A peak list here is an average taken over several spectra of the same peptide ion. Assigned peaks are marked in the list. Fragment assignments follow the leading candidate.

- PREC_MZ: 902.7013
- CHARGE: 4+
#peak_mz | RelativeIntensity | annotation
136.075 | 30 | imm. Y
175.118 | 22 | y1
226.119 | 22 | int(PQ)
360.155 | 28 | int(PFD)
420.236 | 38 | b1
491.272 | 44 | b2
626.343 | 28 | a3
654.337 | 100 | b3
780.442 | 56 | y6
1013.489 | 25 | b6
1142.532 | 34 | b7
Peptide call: (itraq8)-DAYPFDEIIYC(cam)NIGNPQSLGQQPITFFR
Reliability: 90%
Modifications: an iTRAQ 8-plex tag on the N-terminus and carbamidomethylation on C11; Monoisotopic mass: 3606.7760 Da; Cleavages seen: 7 of 27

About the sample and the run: Biological source: Arabidopsis thaliana. Method used for fragmentation: HCD.